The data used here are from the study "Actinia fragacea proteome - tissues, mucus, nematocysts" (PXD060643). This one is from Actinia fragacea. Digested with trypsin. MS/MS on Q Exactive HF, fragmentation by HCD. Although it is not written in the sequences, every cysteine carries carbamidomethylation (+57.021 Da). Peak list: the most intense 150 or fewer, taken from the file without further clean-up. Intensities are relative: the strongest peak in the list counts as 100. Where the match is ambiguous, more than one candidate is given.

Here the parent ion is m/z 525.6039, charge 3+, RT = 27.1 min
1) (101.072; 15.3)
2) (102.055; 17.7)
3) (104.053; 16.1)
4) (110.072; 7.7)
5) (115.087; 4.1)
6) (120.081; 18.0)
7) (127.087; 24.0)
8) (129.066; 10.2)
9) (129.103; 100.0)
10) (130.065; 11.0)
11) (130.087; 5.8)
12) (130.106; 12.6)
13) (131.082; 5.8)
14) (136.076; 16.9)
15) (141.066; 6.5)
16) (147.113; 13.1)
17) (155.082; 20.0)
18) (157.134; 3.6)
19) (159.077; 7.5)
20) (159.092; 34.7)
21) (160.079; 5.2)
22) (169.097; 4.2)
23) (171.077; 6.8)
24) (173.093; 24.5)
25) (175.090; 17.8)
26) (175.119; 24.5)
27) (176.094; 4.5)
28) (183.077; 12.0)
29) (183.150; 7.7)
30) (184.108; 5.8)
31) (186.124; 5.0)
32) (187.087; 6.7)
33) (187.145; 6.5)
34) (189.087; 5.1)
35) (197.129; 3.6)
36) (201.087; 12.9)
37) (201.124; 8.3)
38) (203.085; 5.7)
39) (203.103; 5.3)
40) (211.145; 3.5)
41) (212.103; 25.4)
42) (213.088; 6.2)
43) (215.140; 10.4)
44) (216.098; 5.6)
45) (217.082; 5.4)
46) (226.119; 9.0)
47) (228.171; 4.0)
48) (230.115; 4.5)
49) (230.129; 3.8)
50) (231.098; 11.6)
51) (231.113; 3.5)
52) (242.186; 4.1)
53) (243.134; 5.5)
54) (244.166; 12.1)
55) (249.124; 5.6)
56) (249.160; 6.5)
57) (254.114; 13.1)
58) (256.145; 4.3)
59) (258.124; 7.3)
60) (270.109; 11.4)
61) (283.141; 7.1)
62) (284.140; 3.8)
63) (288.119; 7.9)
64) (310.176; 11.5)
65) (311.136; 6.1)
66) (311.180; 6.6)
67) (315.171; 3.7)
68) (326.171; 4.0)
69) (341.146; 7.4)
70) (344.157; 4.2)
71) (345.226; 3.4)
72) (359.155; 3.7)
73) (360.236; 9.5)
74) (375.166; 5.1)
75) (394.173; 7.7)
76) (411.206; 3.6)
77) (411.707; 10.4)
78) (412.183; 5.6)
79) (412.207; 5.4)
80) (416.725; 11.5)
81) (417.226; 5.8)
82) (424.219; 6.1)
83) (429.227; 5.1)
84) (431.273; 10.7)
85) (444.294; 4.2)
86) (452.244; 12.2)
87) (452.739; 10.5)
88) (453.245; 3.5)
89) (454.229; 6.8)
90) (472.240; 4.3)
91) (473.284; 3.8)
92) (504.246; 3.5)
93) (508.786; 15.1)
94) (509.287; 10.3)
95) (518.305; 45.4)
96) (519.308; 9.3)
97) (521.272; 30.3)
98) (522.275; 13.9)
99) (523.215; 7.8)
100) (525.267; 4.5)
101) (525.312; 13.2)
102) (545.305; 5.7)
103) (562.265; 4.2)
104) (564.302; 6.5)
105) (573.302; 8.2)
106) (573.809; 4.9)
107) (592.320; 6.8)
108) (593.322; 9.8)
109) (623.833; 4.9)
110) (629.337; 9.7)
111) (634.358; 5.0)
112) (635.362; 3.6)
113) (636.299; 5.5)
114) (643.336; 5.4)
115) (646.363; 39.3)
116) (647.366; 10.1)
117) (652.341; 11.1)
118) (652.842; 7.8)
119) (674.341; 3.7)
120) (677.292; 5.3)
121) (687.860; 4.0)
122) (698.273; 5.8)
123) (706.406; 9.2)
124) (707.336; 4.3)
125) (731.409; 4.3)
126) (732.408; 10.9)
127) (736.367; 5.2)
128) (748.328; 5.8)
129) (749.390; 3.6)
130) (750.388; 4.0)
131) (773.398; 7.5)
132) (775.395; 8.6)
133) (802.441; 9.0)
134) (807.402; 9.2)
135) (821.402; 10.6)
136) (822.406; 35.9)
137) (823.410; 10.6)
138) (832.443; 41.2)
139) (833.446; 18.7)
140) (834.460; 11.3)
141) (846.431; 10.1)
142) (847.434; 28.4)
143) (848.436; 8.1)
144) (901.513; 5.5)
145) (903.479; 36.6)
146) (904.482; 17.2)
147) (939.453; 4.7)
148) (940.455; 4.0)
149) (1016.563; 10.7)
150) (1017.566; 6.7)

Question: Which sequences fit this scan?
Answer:
1) EAAGTELAWQSAGKR - very strong, 99%

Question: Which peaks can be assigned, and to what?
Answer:
- y1, 175.119
- y3, 360.236
- y4, 431.273
- y5, 518.305
- y6, 646.363
- y7, 832.443
- y7²⁺, 416.725
- y8, 903.479
- y8²⁺, 452.244
- y9, 1016.563
- y9²⁺, 508.786
- y10²⁺, 573.302
- y11²⁺, 623.833
- y12²⁺, 652.341
- y13²⁺, 687.860
- b2, 201.087
- y6-NH3, 629.337
- y6-NH3²⁺, 315.171
- y10-H2O²⁺, 564.302
- y12-H2O²⁺, 643.336
- b2-H2O, 183.077
- b3-H2O, 254.114
- b4-H2O, 311.136
- b5-H2O, 412.183
- a1, 102.055
- a2, 173.093
- int AGT-H2O, 212.103
- int SAG, 216.098
- int AGT, 230.115
- int GTE-H2O, 270.109
- int GTE, 288.119
- int QSAG, 344.157
- int AGTE, 359.155
- imm Q, 101.072
- imm W, 159.092
- y7²⁺ M+1, 417.226
- y9²⁺ M+1, 509.287
- y5 M+1, 519.308
- y6 M+1, 647.366
- y12²⁺ M+1, 652.842
- y7 M+1, 833.446
- y8 M+1, 904.482
- y9 M+1, 1017.566

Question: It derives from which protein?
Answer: Gelsolin-like protein 1 (LOC116300248, A0A6P8IA26, Actinia tenebrosa), residues 32 to 46.